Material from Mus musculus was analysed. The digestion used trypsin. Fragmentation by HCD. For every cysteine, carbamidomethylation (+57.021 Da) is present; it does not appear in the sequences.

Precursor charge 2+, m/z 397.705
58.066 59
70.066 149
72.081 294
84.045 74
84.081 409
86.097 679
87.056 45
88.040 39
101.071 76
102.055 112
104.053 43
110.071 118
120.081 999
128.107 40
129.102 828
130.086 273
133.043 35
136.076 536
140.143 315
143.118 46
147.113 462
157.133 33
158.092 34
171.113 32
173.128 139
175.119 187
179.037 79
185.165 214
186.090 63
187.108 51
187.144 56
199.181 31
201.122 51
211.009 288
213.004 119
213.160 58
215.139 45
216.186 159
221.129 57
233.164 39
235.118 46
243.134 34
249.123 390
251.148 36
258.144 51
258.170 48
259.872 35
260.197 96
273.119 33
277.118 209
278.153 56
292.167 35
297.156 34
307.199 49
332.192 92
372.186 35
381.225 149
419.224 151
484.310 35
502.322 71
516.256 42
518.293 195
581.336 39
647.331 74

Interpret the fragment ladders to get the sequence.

The precursor's neutral mass is 793.395 Da, given m/z 397.705 and charge 2+.

Take water plus a proton (19.018) as the start and read the y series from the C-terminus:
y1 147.113: +128.095 = K
y3 332.192: +185.079 = tentatively A + N, or G + Q, order unknown
y4 419.224: +87.032 = S
y5 518.293: +99.069 = V
y6 647.331: +129.038 = E
What is left from the last y ion to MH+: 147.07 = F

The steps fix FEVS[185.079 Da]K, where a mass stands for residues that they leave open.

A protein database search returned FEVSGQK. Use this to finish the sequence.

GQ accounts for the 185.079 gap (calc. 185.080).
Total: 793.397 Da calculated, 793.395 Da from the precursor.

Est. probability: 98%
Peak assignments:
imm. V: 72.081
imm. E-H2O: 84.045
imm. K-NH3: 84.081
imm. Q: 101.071
imm. E: 102.055
imm. F: 120.081
y1-H2O: 129.102
y1-NH3: 130.086
y1: 147.113
a2: 249.123
y2-NH3: 258.144
int. SGQ: 273.119
b2: 277.118
y3: 332.192
int. VSGQ: 372.186
y4: 419.224
y5: 518.293
y6: 647.331